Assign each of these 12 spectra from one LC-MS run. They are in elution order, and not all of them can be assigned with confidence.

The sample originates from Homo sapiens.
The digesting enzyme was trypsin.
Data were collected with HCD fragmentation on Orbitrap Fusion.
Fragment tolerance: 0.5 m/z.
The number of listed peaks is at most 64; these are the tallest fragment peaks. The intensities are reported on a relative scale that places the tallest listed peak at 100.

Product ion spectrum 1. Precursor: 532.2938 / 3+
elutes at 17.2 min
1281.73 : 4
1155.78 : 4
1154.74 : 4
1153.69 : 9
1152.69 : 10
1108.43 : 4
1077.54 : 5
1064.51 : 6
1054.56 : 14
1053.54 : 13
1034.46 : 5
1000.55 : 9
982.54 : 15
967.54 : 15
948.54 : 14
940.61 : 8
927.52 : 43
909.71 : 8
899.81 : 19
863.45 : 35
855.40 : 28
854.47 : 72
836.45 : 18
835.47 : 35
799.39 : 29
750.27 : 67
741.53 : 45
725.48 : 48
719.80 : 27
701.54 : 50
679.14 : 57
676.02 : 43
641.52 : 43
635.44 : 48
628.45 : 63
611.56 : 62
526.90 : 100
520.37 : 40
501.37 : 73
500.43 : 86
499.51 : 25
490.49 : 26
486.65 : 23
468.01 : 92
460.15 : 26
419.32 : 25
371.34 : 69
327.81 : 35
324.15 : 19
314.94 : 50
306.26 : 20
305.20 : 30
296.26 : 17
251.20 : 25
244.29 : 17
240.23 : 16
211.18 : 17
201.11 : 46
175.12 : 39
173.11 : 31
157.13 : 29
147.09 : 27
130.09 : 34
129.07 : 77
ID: RSESPPAELPSLRR [confident]
PTMs: none
Calculated mass: 1593.8587 Da
Protein's organism: Homo sapiens
Neutral mass: 1593.860 Da
Peaks accounted for: 129.07 a1 | 854.47 b8 | 371.34 y6++ | 628.45 y5 | 314.94 y5++ or y8+++ | 725.48 b7 | 741.53 y6 | 175.12 y1 | 327.81 b6++ | 157.13 y1-H2O | 855.40 b8 isotope | 719.80 y13++ | 460.15 b4 | 244.29 b2 | 967.54 b9 | 1064.51 b10

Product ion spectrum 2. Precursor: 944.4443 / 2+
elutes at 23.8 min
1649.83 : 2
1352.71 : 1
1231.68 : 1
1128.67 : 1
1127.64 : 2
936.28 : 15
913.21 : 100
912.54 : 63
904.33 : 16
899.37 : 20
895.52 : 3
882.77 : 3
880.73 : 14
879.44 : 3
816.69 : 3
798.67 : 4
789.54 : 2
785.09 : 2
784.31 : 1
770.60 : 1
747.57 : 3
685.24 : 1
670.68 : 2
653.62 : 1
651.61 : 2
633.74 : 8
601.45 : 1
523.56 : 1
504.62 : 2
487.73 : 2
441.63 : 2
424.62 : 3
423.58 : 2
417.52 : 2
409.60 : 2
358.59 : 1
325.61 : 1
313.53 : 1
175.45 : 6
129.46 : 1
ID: M[+15.9949]GAGLGHGMDRVGSEIER [unlikely]; or MGAGLGHGM[+15.9949]DRVGSEIER [unlikely]
The site of the modification is ambiguous.
Neutral mass: 1886.874 Da
Peaks accounted for (top candidate): 633.74 y5 | 175.45 y1 | 789.54 y7 | 417.52 y3

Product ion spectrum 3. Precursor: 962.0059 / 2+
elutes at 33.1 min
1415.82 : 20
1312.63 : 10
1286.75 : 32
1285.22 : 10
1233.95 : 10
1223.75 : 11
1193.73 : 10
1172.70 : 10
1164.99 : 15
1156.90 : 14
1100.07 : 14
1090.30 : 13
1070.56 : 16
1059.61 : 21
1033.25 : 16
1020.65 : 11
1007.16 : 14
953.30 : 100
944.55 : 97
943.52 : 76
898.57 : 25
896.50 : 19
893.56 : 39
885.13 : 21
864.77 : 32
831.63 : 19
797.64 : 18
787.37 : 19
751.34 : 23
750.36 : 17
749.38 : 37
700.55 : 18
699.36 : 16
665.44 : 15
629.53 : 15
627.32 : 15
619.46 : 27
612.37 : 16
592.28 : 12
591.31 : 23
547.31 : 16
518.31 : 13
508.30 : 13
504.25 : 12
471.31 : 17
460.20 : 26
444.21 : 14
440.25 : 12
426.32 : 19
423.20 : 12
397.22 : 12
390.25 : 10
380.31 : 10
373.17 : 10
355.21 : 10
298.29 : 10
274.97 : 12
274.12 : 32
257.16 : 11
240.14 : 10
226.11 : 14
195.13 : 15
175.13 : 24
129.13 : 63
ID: HGANKENLELNGSILSAR [probable]
PTMs: none
Calculated mass: 1921.9970 Da
Protein's organism: Homo sapiens
Neutral mass: 1921.997 Da
Peaks accounted for: 953.30 p-H2O++ | 893.56 y17++ | 864.77 y16++ | 1286.75 y12 | 175.13 y1 | 751.34 b7 | 1059.61 y10 | 1415.82 y13 | 195.13 b2 | 508.30 b5 | 380.31 b4 | 1172.70 y11

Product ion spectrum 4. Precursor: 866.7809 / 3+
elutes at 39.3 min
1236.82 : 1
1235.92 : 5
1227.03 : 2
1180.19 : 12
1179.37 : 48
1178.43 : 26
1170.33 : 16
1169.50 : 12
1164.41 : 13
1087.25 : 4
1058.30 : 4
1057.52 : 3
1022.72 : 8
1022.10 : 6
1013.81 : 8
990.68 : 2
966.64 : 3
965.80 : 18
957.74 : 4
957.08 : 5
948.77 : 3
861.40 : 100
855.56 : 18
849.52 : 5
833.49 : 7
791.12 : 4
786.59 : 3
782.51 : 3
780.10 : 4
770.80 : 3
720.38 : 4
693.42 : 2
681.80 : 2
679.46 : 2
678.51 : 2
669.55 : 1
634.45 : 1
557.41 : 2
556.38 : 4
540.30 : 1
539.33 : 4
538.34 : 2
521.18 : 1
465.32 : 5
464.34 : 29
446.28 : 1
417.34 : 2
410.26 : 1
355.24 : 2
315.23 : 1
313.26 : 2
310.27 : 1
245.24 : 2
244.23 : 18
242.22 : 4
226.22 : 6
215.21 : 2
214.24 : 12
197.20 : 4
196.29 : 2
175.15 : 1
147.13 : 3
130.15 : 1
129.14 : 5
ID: QIANEIPVSSNRRDEYGLPSQPK [confident]
PTMs: none
Calculated mass: 2597.3198 Da
Protein's organism: Homo sapiens
Neutral mass: 2597.321 Da
Peaks accounted for: 1179.37 y21++ | 1178.43 b21++ | 244.23 y2 | 965.80 y17++ or b17++ | 855.56 b15++ | 1170.33 y21-H2O++ | 1169.50 b21-H2O++ or b21-NH3++ | 214.24 a2 | 226.22 y2-H2O | 129.14 y1-H2O | 1235.92 y22++ | 791.12 b14++ | 242.22 b2 | 147.13 y1 | 786.59 y21+++ | 313.26 b3

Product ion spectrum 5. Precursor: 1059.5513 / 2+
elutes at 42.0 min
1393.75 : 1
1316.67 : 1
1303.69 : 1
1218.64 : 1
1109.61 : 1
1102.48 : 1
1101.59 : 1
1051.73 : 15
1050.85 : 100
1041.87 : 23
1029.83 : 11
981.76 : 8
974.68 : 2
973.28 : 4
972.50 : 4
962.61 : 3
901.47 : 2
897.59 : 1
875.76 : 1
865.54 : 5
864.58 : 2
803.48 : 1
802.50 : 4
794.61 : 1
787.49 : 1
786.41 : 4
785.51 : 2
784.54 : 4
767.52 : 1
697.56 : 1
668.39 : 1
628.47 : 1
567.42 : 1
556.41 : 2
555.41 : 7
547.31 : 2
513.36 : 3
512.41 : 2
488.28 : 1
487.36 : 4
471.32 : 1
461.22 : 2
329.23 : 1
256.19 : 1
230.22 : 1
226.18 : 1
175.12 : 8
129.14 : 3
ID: TAATSVPAYEPLDSLDRRR [probable]
PTMs: none
Calculated mass: 2117.0865 Da
Protein's organism: Homo sapiens
Neutral mass: 2117.088 Da
Peaks accounted for: 1050.85 p-H2O++ | 175.12 y1 | 555.41 y9-H2O++ | 972.50 b18++ | 487.36 y3 | 802.50 y6 | 784.54 y6-H2O | 513.36 b6-H2O | 1316.67 b13 | 803.48 y6 isotope | 488.28 y3 isotope

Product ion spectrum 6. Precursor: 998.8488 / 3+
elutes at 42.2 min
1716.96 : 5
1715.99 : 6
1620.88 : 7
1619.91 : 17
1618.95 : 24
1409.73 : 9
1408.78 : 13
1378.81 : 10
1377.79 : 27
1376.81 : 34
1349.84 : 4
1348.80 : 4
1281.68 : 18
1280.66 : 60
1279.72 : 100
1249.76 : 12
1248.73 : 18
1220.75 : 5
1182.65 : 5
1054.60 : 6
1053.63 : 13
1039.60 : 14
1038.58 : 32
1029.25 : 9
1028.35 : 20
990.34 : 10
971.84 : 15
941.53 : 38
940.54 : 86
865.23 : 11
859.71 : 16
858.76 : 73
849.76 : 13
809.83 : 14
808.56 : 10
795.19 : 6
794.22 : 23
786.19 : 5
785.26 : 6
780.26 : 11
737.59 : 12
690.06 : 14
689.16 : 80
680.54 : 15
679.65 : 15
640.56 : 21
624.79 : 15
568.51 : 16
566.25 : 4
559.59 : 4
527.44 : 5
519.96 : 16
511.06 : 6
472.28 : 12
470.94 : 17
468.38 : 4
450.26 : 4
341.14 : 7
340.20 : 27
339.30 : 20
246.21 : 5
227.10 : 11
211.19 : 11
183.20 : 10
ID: KERGHTVTEPIQPLEPELPGEGQPEAR [confident]
PTMs: none
Calculated mass: 2993.5207 Da
Protein's organism: Homo sapiens
Neutral mass: 2993.525 Da
Peaks accounted for: 1279.72 y12 | 940.54 y9 | 689.16 b12++ | 858.76 b15++ | 1280.66 y12 isotope | 941.53 y9 isotope | 1376.81 b12 | 1038.58 b9 | 1377.79 b12 isotope | 1618.95 y15 | 794.22 b14++ | 640.56 y12++ | 1028.35 b18++ | 1248.73 b11 | 1619.91 y15 isotope | 470.94 y9++ | 519.96 b9++ | 568.51 b10++ | 624.79 b11++ | 971.84 b17++ | 1039.60 b9 isotope | 809.83 y15++ | 849.76 b15-H2O++ | 1408.78 y13 | 1053.63 y10 | 472.28 y4 | 1249.76 b11 isotope | 737.59 b13++ | 780.26 b21+++ | 865.23 y16-H2O++ | 808.56 b7 | 1409.73 y13 isotope | 1054.60 y10 isotope | 1715.99 b15 | 246.21 y2 | 527.44 y10++ | 1220.75 a11 | 1182.65 y11 | 1716.96 b15 isotope | 1348.80 a12

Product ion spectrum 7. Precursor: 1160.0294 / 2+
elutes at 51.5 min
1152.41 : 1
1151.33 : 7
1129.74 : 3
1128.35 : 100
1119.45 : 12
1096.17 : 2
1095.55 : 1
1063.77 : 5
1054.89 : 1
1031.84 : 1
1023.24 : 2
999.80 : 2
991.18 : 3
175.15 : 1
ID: EQPPRFAQPGSFEYEYAM[+15.9949]R [possible]
Neutral mass: 2318.044 Da
Peaks accounted for: 999.80 b17++ | 175.15 y1

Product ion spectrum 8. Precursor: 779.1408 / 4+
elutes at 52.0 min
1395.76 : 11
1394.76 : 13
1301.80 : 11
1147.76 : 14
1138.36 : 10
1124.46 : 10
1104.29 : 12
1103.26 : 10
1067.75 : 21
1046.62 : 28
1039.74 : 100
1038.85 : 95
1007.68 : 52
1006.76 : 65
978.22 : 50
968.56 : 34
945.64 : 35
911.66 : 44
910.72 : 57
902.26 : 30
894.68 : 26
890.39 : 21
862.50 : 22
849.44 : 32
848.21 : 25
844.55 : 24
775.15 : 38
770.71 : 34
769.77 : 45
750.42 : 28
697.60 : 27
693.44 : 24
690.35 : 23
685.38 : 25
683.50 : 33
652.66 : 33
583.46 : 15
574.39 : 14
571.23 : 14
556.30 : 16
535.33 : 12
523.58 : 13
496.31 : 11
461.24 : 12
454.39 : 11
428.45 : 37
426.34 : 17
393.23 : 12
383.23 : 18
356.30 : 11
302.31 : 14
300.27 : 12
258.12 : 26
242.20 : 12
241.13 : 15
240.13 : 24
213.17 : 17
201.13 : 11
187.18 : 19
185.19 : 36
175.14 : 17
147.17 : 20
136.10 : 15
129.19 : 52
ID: HGATHVFASKESELTDEDITTILERGEK [probable]
PTMs: none
Calculated mass: 3112.5313 Da
Protein's organism: Homo sapiens
Neutral mass: 3112.534 Da
Peaks accounted for: 1039.74 y18++ | 129.19 y1-H2O | 978.22 b18++ | 945.64 y8 | 652.66 b18+++ | 1046.62 y9 | 750.42 b7 | 258.12 y2-H2O | 844.55 y7 | 690.35 b19+++ | 890.39 b9-H2O | 147.17 y1 | 583.46 b11++ | 302.31 b6++ | 571.23 b16+++

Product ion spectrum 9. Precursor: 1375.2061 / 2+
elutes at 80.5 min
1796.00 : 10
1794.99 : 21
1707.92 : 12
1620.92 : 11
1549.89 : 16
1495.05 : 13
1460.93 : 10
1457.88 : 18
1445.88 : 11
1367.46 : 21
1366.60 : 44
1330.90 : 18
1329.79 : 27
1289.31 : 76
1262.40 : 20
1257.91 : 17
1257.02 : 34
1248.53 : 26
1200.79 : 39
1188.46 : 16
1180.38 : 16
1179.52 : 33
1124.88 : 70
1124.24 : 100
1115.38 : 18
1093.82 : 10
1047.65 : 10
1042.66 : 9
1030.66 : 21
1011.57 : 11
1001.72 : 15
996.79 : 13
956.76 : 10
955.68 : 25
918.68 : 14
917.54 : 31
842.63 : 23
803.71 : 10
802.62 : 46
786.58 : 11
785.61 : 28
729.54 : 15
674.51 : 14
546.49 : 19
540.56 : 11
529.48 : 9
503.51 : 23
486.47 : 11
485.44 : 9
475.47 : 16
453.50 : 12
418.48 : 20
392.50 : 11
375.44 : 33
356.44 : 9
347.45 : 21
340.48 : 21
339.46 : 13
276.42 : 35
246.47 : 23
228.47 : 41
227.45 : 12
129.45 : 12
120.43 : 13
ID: GGIFQPELLSSYKEGLLDQQQGDVK [confident]
PTMs: none
Calculated mass: 2748.3970 Da
Protein's organism: Homo sapiens
Neutral mass: 2748.398 Da
Peaks accounted for: 1124.24 y20++ | 802.62 y7 | 1366.60 p-H2O++ | 228.47 b3 or y2-H2O | 1200.79 y11 | 375.44 b4 | 1179.52 y21-H2O++ | 917.54 y8 | 785.61 y7-NH3 | 1329.79 y12 | 955.68 b9 | 842.63 b8 | 503.51 b5 | 246.47 y2 | 1030.66 y9 | 1794.99 y16 | 347.45 a4 | 418.48 y4 | 546.49 y5 | 1457.88 y13 | 1330.90 y12 isotope | 1115.38 y20-H2O++ | 1188.46 y21++ | 475.47 a5 | 1549.89 b14 | 729.54 b7 | 918.68 y8 isotope | 674.51 y6 | 120.43 imm F | 1707.92 y15 | 1620.92 y14 | 786.58 y7-NH3 isotope | 486.47 b5-NH3 | 1796.00 y16 isotope | 956.76 b9 isotope | 803.71 y7 isotope | 1042.66 b10 | 529.48 y5-NH3 | 485.44 b5-H2O

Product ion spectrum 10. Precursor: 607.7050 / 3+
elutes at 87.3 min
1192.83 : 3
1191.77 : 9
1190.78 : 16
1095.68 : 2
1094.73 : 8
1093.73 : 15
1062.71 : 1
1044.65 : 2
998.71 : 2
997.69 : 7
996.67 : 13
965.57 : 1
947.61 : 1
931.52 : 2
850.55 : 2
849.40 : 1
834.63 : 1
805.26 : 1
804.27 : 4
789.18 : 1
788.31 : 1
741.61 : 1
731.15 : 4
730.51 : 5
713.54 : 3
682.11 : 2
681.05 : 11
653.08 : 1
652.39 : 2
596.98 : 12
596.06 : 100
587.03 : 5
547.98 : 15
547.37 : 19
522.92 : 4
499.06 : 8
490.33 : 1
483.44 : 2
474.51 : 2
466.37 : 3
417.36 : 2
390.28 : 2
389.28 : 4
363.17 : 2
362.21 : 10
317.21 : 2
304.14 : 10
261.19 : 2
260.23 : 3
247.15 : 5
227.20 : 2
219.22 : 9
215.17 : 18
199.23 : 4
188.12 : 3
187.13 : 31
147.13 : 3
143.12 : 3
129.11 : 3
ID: TLFVGLPPPADRLAILK [confident]
PTMs: none
Calculated mass: 1820.0924 Da
Protein's organism: Homo sapiens
Neutral mass: 1820.093 Da
Peaks accounted for: 596.06 y11++ | 187.13 a2 | 547.37 y10++ | 215.17 b2 | 1190.78 y11 | 1093.73 y10 | 996.67 y9 | 362.21 b3 | 1191.77 y11 isotope | 499.06 y9++ | 1094.73 y10 isotope | 997.69 y9 isotope | 587.03 y11-H2O++ | 730.51 y14++ | 804.27 y15++ | 129.11 y1-H2O | 260.23 y2 | 147.13 y1 | 713.54 y6 | 363.17 b3 isotope

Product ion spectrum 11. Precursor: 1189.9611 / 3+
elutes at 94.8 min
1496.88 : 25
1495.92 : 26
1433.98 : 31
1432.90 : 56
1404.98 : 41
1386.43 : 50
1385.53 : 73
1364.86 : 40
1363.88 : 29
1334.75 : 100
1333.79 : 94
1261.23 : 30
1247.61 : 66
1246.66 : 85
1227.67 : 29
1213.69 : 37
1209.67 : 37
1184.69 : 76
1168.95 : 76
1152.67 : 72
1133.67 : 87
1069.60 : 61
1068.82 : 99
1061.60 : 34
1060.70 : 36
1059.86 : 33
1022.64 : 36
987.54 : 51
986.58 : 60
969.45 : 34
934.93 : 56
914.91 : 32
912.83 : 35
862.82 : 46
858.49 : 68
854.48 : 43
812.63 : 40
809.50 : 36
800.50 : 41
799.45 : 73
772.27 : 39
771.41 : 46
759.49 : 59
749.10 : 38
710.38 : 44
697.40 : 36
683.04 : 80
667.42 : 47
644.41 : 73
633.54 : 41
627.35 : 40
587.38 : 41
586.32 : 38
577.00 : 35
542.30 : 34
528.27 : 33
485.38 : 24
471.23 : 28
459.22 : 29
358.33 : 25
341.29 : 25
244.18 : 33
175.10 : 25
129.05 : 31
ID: ISSVQFHPGAQIVMVAGLDNAVSLFQVDGKTNPK [confident]
PTMs: none
Calculated mass: 3566.8555 Da
Protein's organism: Homo sapiens
Neutral mass: 3566.861 Da
Peaks accounted for: 1068.82 b21++ | 1333.79 y12 | 1133.67 y10 | 1246.66 y11 | 683.04 b13++ | 1385.53 y27++ | 644.41 y6 | 799.45 b7 | 858.49 y8 | 1247.61 y11 isotope | 986.58 y9 | 759.49 y7 | 1432.90 y13 | 667.42 y12++ | 587.38 y5 | 633.54 b12++ | 800.50 b7 isotope | 1364.86 b13 | 809.50 y15++ | 577.00 b11++ | 244.18 y2 | 1433.98 y13 isotope | 459.22 y4 | 1495.92 b14 | 341.29 y3-NH3 | 1496.88 b14 isotope | 358.33 y3

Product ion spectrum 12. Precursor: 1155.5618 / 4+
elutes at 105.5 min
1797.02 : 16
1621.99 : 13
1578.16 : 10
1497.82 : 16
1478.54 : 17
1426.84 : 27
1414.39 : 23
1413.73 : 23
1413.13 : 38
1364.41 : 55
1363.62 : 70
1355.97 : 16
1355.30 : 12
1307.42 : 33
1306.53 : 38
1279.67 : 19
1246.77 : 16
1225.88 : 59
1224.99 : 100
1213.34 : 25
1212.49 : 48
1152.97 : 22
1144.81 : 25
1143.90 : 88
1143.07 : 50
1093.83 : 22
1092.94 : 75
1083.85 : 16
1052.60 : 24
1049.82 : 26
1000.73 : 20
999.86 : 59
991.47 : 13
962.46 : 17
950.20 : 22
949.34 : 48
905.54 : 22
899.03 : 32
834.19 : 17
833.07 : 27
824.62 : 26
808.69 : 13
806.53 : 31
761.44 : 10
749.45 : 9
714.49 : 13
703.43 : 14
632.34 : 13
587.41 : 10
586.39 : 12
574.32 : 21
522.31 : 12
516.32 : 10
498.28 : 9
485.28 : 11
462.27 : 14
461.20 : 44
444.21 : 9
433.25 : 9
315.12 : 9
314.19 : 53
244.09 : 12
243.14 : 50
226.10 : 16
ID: NQAFIEMNTEEAANTMVNYYTSVTPVLRGQPIYIQFSNHK [confident]
PTMs: none
Calculated mass: 4618.2261 Da
Protein's organism: Homo sapiens
Neutral mass: 4618.218 Da
Peaks accounted for: 1224.99 y21++ or y32+++ | 1092.94 y19++ | 1363.62 y23++ | 999.86 y17++ | 314.19 b3 | 1143.07 y20++ | 243.14 b2 | 949.34 y16++ | 461.20 b4 | 1306.53 y22++ or y34+++ | 1413.13 y24++ | 833.07 b15++ | 1413.73 y12-H2O | 574.32 b5 | 1478.54 y25++ | 226.10 b2-NH3 | 1246.77 y10 | 462.27 b4 isotope | 703.43 b6 | 632.34 y5 | 485.28 y4 | 444.21 b4-NH3 | 433.25 a4